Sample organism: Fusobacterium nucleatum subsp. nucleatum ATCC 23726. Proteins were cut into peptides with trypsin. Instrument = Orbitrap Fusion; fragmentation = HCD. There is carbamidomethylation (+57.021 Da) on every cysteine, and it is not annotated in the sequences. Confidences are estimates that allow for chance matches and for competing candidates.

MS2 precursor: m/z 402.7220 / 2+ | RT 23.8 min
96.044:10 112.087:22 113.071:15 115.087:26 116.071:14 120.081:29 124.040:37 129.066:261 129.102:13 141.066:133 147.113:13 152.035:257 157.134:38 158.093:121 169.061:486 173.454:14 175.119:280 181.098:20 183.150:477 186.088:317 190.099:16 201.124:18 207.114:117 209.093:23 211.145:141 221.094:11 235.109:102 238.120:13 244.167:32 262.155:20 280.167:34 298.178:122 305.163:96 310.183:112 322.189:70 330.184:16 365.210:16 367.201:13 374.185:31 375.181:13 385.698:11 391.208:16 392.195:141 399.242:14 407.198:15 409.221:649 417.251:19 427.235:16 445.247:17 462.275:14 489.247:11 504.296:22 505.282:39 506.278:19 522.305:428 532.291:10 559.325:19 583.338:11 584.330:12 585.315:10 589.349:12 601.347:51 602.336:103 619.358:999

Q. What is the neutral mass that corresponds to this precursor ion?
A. That works out to 803.429 Da: (m/z − 1.00728) × 2.

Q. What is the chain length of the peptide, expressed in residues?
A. Length: 7 residues.

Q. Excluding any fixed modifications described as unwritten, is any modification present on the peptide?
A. No, none.

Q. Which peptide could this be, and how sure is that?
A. GQPISFR (99%)

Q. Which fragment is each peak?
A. y5 (619.358); y3 (409.221); b2-NH3 (169.061); internal-PI-CO (183.150); y4 (522.305); b2 (186.088); y1 (175.119); y3-NH3 (392.195); internal-PI (211.145); internal-PIS (298.178); a2 (158.093); internal-SF-CO (207.114); y5++ (310.183); y5-NH3 (602.336); internal-SF (235.109); y2-NH3 (305.163); y2 (322.189); y5-H2O (601.347); y4-NH3 (505.282); internal-PIS-H2O (280.167); imm(F) (120.081); imm(R-NH3) (112.087); y4-H2O (504.296); internal-IS (201.124); internal-PISF (445.247); y3-H2O (391.208); y6-H2O++ (365.210)

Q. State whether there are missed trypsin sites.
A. No site was missed.

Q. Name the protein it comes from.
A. Glutamate dehydrogenase (gluD, D5RE87), residues 398 to 404.

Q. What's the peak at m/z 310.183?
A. You are looking at y5++ at m/z 310.183, which corresponds to the last 5 residues (PISFR), charge 2+.